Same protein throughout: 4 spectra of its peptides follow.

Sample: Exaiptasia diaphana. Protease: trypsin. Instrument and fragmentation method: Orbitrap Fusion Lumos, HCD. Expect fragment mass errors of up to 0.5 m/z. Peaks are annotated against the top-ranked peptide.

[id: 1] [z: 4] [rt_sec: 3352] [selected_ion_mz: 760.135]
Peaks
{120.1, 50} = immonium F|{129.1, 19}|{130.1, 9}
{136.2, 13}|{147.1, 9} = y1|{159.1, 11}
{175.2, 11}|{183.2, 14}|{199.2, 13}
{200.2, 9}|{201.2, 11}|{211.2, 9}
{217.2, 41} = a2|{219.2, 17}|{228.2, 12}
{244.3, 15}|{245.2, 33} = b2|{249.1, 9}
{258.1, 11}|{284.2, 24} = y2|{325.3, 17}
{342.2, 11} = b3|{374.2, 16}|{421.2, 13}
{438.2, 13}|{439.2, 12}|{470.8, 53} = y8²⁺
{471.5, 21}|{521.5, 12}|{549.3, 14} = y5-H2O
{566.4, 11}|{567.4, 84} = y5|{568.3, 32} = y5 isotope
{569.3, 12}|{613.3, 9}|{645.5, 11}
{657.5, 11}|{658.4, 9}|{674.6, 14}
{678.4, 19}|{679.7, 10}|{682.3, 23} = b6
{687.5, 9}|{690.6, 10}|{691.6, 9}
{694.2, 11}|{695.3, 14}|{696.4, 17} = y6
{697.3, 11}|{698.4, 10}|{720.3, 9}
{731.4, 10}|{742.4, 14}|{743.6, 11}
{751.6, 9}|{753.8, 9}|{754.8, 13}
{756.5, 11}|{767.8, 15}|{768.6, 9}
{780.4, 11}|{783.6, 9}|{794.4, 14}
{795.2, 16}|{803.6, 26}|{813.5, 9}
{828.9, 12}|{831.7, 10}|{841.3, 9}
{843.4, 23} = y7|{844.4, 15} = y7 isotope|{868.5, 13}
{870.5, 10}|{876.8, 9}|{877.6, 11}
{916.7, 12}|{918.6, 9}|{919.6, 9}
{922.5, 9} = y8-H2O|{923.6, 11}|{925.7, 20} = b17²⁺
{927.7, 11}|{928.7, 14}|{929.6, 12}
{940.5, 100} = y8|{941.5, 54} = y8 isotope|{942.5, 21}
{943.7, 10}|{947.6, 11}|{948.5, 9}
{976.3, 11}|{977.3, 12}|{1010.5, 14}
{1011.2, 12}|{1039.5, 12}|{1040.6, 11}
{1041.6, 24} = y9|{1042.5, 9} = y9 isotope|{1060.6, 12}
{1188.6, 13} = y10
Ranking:
1. DEPLNLKPNDKNTLSVAFTPFEPGEHK: very high

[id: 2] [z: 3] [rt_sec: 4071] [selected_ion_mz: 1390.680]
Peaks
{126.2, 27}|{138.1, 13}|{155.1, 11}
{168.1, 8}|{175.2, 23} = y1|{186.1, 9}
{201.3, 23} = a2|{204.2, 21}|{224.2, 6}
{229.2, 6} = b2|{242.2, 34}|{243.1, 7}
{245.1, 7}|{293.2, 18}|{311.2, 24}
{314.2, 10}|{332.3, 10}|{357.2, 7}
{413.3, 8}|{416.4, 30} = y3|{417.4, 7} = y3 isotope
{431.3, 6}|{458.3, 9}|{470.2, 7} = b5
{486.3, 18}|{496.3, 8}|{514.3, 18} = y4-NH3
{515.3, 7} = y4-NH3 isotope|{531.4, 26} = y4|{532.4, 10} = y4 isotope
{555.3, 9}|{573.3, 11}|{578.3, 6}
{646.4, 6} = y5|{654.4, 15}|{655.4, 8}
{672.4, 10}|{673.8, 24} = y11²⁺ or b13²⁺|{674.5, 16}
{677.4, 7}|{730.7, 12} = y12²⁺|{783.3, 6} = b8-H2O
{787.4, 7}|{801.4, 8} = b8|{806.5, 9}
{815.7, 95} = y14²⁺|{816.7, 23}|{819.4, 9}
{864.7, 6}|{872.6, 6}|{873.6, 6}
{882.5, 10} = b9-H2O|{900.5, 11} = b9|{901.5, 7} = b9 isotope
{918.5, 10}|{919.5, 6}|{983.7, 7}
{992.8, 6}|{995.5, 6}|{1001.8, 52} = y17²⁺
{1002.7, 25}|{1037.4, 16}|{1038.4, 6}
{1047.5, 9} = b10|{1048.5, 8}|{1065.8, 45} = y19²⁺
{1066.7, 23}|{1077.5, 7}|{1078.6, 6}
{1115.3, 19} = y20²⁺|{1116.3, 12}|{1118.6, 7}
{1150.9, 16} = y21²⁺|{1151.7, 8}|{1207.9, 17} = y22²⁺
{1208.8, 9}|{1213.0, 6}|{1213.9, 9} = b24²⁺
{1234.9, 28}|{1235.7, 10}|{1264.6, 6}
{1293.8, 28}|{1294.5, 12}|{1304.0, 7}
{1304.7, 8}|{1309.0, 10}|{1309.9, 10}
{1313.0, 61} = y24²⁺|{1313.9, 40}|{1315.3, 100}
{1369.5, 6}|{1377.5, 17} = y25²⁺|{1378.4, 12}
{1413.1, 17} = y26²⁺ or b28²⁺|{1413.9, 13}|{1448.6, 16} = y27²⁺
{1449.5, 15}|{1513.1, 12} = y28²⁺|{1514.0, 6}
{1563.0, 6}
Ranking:
1. DIPGSPFSVM(ox)VEAAEPINAVGAPC(cam)DGILPGRFNEDDLKR: very high

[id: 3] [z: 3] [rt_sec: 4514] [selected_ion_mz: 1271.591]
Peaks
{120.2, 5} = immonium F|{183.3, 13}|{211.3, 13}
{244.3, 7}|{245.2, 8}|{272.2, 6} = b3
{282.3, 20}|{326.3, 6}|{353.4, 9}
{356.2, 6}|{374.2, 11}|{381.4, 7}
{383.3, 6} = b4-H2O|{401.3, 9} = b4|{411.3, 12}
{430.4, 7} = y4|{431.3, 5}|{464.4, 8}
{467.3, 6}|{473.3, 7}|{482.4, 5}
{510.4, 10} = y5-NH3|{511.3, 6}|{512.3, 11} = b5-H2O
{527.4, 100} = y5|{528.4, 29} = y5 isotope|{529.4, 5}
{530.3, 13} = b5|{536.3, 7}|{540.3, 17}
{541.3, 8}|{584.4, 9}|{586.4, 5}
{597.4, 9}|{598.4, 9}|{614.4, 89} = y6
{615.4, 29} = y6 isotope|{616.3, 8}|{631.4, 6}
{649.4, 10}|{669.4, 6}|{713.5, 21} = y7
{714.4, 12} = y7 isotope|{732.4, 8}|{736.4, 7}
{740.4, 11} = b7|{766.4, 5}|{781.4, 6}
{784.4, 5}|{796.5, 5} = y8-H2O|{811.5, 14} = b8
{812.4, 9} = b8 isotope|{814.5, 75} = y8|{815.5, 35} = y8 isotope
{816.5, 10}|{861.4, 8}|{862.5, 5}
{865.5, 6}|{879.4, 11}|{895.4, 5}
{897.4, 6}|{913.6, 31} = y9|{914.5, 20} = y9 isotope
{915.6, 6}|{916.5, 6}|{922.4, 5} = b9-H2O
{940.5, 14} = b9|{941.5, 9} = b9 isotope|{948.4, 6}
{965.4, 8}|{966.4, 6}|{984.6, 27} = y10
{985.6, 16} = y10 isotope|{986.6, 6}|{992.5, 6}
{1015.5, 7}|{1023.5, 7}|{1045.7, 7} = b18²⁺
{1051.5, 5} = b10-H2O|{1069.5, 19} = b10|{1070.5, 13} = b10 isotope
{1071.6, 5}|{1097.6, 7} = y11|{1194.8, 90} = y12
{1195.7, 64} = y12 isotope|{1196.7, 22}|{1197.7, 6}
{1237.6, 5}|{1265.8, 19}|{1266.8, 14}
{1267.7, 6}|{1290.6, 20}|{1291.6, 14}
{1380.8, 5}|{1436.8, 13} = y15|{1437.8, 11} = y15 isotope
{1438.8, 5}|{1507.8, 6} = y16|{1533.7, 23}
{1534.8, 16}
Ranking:
1. GVDEEPLAEEPVEFLC(cam)DC(cam)SEAGNAPLAVTVSPPTGR: very high

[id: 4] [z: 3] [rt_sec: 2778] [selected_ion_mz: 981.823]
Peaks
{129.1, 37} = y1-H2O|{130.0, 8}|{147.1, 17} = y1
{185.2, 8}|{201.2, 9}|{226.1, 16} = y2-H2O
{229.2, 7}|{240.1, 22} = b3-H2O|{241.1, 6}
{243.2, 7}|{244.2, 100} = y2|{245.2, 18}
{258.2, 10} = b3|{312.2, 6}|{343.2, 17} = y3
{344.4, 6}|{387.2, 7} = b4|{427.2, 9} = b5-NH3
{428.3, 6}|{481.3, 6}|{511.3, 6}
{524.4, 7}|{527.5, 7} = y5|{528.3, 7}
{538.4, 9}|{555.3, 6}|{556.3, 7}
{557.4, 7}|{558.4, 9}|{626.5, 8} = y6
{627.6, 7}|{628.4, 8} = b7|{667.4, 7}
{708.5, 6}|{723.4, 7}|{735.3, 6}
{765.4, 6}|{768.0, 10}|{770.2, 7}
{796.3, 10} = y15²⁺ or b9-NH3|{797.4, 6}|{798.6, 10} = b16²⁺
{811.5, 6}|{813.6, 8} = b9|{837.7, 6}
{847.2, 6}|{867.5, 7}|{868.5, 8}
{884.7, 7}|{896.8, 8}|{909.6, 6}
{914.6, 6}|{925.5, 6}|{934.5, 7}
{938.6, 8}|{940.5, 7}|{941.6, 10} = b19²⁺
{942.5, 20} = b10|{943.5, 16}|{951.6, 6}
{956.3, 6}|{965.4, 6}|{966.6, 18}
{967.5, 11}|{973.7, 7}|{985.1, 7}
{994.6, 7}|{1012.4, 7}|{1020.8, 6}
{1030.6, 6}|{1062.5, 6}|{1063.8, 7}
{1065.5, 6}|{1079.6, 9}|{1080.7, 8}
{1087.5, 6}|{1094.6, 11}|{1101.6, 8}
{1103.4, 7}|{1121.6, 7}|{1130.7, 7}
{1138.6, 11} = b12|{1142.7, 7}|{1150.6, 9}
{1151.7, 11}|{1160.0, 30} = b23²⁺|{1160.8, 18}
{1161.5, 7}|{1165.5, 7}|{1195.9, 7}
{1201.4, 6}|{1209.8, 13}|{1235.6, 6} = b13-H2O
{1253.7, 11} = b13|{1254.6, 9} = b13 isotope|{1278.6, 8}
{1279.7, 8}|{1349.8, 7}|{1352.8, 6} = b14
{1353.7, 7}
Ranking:
1. GSLEGPSGKEPVDVKDNGDGTYDVLAVPK: very high

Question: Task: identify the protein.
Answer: Calponin-homology (CH) domain-containing protein (A0A913WYH0).